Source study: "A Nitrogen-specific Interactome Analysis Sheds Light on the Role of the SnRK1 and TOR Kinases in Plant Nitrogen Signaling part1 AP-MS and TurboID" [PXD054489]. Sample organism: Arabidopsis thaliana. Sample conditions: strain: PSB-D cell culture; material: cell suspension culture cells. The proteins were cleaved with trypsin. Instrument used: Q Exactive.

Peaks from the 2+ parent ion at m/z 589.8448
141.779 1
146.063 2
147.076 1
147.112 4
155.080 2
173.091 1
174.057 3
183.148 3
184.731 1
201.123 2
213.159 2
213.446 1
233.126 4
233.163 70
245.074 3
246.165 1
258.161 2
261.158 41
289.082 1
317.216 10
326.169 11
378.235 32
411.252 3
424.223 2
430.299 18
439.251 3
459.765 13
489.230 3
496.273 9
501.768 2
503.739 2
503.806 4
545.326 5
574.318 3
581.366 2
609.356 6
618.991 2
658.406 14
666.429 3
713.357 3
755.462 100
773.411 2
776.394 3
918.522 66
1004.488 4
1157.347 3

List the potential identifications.
FLYPLDIGIK, near certain, 99%

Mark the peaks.
147.11 → y1
233.16 → a2
261.16 → b2
317.22 → y3
326.17 → int. PLD
378.24 → y7++
424.22 → b3
430.30 → y4
439.25 → int. PLDI
459.77 → y8++
489.23 → int. YPLD
496.27 → int. PLDIG
545.33 → y5
609.36 → int. PLDIGI
658.41 → y6
755.46 → y7
918.52 → y8

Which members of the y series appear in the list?
y1, y3, y4, y5, y6, y7 and y8.

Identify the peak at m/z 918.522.
For m/z 918.522, the assignment is y8: the last 8 residues (YPLDIGIK), charge 1+.

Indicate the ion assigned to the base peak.
The m/z 755.462 peak is y7, meaning the last 7 residues (PLDIGIK), charge 1+.

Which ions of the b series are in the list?
b2 and b3.